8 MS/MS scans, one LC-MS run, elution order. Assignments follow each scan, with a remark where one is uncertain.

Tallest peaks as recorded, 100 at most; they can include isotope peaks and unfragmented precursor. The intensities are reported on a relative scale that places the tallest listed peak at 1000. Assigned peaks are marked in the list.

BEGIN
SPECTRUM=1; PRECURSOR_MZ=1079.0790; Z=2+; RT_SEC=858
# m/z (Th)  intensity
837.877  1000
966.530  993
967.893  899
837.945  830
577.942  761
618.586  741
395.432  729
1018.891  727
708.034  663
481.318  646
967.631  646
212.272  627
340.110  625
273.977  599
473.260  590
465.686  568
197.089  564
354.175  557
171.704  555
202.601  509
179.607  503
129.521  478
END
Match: no confident match

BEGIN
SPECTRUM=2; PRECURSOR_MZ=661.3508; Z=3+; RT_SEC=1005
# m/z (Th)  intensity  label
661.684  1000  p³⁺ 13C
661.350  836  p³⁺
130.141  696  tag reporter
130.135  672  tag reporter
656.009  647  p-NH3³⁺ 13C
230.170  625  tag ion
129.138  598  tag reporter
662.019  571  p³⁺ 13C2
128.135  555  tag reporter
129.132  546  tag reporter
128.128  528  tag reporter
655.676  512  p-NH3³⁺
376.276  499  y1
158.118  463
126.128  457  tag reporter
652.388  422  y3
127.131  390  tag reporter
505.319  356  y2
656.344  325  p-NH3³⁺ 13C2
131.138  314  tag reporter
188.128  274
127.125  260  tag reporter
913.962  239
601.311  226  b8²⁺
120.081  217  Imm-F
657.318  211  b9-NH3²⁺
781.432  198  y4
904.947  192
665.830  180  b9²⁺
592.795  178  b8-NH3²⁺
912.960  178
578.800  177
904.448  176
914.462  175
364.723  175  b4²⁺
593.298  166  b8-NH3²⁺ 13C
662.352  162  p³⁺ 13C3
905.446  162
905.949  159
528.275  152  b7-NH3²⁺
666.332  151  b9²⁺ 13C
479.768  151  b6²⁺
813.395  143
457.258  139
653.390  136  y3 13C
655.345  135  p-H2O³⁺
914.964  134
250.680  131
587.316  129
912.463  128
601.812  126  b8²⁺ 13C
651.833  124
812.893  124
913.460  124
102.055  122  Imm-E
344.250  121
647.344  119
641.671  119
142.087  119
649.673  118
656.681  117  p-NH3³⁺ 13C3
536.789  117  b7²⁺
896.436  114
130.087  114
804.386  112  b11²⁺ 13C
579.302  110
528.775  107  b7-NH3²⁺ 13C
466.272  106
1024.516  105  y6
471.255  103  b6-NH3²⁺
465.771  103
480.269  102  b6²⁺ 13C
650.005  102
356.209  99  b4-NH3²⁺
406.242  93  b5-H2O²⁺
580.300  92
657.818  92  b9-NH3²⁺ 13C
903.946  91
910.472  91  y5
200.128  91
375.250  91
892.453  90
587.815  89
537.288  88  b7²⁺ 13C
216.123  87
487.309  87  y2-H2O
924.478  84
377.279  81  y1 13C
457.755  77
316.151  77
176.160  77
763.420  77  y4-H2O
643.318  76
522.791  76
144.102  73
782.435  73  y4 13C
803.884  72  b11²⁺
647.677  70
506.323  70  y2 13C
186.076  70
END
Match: (tmt)-RRGETENEEFEK(tmt) 99%

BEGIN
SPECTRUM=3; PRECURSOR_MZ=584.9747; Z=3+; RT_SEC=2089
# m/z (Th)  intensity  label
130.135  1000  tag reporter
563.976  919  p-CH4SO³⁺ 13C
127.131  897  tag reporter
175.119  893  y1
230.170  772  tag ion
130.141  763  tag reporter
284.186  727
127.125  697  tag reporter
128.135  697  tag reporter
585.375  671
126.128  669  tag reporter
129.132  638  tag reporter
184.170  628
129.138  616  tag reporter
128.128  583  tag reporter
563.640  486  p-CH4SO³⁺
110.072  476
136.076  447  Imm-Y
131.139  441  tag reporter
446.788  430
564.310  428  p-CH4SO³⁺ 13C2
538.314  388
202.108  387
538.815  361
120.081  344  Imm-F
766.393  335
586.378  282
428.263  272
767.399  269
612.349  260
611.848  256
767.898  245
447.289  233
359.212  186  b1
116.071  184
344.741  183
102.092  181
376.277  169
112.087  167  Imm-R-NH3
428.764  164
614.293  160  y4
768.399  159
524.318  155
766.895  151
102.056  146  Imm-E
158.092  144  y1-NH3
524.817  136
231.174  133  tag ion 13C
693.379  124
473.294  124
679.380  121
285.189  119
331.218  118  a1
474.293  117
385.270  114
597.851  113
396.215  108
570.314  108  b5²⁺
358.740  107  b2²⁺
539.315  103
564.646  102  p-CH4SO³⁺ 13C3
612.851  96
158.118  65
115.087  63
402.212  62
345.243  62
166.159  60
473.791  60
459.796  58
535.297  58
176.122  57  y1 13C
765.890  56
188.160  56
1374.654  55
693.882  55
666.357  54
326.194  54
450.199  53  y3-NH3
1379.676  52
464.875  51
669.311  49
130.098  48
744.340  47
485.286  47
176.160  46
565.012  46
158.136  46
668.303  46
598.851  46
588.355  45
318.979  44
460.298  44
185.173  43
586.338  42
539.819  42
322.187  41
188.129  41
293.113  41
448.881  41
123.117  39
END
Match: (tmt)-EK(tmt)M(ox)FEFYER 95%

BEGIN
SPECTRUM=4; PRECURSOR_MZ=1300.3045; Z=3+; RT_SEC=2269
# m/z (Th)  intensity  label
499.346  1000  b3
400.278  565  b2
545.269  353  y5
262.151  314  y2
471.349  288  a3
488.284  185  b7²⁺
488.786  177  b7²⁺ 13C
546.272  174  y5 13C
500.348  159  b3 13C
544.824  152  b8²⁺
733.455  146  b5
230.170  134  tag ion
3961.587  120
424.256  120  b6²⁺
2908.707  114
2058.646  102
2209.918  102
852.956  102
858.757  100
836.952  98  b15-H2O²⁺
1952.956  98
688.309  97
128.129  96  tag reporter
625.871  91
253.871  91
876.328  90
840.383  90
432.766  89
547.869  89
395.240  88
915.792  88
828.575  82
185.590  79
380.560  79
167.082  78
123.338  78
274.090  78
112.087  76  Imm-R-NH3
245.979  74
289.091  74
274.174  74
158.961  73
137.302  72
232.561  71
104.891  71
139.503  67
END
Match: (tmt)-LGVPHNQLGSQTGATTPSAESLGSEASGTSGSSAPGESR 60%

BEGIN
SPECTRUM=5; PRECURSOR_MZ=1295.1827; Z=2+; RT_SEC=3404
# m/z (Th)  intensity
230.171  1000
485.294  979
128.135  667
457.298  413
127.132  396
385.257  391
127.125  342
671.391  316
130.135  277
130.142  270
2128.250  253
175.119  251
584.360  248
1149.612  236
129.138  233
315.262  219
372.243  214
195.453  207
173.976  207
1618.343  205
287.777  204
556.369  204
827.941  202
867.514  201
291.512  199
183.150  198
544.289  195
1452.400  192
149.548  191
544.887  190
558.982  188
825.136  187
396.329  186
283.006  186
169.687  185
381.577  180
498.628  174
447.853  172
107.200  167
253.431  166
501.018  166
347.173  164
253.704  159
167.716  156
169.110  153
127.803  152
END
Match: unidentified

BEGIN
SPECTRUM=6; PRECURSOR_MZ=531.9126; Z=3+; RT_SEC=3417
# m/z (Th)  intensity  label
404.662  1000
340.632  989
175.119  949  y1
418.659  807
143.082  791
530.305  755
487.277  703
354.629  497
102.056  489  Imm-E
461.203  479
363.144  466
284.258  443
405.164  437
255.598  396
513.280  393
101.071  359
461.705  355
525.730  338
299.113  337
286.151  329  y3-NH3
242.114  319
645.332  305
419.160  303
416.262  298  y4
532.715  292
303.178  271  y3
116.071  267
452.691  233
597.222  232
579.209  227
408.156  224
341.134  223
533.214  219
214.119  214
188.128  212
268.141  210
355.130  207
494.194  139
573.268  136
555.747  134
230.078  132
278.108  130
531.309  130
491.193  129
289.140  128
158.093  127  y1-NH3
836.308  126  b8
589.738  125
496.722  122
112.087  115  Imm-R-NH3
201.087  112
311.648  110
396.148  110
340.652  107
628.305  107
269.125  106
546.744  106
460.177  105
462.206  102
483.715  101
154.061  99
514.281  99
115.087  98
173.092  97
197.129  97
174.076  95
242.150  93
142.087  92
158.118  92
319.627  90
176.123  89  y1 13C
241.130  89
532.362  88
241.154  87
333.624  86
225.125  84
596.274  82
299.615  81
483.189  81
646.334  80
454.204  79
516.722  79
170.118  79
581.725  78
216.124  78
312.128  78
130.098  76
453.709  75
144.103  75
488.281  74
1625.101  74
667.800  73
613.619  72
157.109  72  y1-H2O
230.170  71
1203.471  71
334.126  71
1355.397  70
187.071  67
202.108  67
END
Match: (ac)-M(ox)GNSSATEDGGLLAGR 65%

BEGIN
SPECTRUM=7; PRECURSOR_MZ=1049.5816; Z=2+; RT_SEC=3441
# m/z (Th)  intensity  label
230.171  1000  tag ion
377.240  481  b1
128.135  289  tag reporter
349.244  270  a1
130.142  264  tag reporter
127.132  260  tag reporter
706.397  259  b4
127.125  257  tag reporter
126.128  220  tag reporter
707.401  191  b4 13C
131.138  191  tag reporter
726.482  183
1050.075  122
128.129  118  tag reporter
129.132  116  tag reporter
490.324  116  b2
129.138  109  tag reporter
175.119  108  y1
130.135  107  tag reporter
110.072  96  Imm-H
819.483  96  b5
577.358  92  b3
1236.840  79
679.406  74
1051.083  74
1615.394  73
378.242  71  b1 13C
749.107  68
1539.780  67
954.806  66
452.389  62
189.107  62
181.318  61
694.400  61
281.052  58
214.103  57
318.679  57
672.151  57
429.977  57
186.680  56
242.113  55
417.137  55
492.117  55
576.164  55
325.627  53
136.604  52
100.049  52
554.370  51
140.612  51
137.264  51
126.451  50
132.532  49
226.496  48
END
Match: (tmt)-FLSELAQLEENVHLAR 90%

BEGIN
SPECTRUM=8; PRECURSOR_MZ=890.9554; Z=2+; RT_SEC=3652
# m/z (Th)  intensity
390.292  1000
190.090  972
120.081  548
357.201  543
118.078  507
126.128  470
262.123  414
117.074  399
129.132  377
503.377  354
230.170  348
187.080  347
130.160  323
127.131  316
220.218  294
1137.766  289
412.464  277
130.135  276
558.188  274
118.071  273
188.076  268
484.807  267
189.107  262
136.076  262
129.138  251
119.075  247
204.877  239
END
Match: unidentified

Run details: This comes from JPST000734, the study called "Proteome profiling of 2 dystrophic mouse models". The sample under study is from Mus musculus. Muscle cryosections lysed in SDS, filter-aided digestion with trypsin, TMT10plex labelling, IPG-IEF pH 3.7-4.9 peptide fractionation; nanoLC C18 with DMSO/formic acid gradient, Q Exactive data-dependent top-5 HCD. Experimental condition: strain: C57BL/6 background; material: tibialis anterior muscle; health: mixed: healthy and Duchenne muscular dystrophy models; time: 80 weeks of age; multiplexed genotypes: wild type, mdx, mdx52 (3 mice each); fraction: IEF fraction 69. Digestion was done with trypsin. Note that the data were acquired on Q Exactive with HCD fragmentation.